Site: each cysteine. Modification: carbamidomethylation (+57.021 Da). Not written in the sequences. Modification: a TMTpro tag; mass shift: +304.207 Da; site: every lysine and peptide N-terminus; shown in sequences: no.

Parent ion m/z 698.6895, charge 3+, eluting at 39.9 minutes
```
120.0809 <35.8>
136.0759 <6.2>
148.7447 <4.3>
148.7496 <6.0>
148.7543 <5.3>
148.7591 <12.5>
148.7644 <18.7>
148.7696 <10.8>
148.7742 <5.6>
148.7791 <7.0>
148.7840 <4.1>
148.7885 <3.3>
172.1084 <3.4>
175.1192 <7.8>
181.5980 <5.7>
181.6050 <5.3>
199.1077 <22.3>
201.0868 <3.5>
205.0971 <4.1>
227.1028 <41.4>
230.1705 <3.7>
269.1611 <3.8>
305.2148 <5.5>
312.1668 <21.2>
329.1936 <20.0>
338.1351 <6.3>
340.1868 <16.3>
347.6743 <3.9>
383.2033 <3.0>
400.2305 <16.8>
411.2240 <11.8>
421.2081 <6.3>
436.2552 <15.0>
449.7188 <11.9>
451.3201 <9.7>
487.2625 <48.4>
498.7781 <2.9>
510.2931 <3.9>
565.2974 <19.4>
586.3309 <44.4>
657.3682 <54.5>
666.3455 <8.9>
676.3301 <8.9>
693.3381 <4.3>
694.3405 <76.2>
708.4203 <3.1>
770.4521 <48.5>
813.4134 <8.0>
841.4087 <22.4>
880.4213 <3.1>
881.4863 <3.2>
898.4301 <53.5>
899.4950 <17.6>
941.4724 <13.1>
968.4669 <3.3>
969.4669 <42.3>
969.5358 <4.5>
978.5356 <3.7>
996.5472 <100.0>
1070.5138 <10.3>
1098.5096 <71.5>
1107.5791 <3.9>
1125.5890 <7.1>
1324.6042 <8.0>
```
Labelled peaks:
120.08  F immonium
175.12  y1
199.11  internal EP-CO
201.09  internal AE
205.10  internal FG
227.10  internal EP
305.21  whole tag
312.17  y3-NH3
329.19  y3
340.19  internal PEL
383.20  y4-NH3
400.23  y4
411.22  internal PELA
436.26  b1
487.26  y5
498.78  y10^2
510.29  internal PELAV
565.30  b2
586.33  y6
657.37  y7
666.35  a3
676.33  b3-H2O
694.34  b3
770.45  y8
813.41  a4
841.41  b4
880.42  b5-H2O
881.49  y9-H2O
898.43  b5
899.50  y9
941.47  a6
969.47  b6
978.54  y10-H2O
996.55  y10
1070.51  a7
1098.51  b7
1107.58  y11-H2O
1125.59  y11
1324.60  b9
Potential peptides:
1. MEEFGAEPELAVSAPGR | 99%
Chemical formula: C85[13C]7H145N21[15N]2O30S
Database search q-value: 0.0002
Source protein: Galactokinase (Galk1, Q9R0N0)
Protein's organism: Mus musculus
Termini: one end was not made by the enzyme

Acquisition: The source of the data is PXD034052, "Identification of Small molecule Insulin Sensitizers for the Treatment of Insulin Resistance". Origin (species): Mus musculus. Sample details: multiplex: pooled TMTpro-16plex channels of mixed experimental conditions. The proteins underwent trypsin digestion. Acquired on Orbitrap Eclipse with HCD.